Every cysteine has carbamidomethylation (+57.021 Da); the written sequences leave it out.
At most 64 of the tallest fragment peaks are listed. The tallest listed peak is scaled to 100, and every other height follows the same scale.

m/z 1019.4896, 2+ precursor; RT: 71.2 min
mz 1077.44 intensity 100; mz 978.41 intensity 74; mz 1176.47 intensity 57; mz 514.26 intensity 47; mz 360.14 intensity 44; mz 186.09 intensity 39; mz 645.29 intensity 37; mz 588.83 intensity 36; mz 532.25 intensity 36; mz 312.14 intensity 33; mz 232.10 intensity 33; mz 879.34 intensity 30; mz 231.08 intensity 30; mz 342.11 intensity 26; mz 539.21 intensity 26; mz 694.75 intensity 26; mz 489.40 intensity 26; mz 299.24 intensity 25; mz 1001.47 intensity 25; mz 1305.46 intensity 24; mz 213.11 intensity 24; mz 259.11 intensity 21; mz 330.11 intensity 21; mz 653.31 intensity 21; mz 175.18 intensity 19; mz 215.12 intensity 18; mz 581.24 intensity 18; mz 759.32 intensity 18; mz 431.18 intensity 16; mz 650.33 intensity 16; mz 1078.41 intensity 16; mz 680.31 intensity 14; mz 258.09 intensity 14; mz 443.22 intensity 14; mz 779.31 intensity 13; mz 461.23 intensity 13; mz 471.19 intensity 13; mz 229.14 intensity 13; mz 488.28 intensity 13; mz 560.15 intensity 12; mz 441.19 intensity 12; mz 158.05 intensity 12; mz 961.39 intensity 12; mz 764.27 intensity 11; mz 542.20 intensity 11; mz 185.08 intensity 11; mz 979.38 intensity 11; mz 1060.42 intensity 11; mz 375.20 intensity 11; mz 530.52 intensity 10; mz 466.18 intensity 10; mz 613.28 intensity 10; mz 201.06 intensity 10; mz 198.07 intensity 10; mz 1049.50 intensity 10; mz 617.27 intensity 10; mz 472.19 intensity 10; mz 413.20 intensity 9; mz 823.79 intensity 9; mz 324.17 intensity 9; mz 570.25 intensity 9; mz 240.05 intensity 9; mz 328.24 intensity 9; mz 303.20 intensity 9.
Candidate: NAIVDHNDVVVETEEAANV
Probability: 99%
Calculated mass: 2036.9651 Da | Mass error: -0.2 ppm | Intensity explained: 43% | Bond coverage: 11 of 18 | Organism: Salmonella phage
Interpreted peaks: a(2)+ = 158.05 | b(2)+ = 186.09 | y(2)+ = 232.10 | b(3)+ = 299.24 | y(3)+ = 303.20 | b(10)++ = 539.21 | b(11)++ = 588.83 | b(6)+ = 650.33 | b(12)++ = 653.31 | b(7)+ = 764.27 | b(8)+ = 879.34 | y(9)+ = 961.39 | b(9)+ = 978.41 | b(9)+ iso1 = 979.38 | a(10)+ = 1049.50 | y(10)+ = 1060.42 | b(10)+ = 1077.44 | b(10)+ iso1 = 1078.41 | b(11)+ = 1176.47 | b(12)+ = 1305.46

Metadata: The material is from Salmonella phage SPN3US. Conditions of this sample: material: cells; medium: M9CA medium with glucose. The enzyme used for digestion was trypsin. The instrument in this experiment was Orbitrap Fusion Lumos. MS2 resolution: low (0.5 m/z tolerance).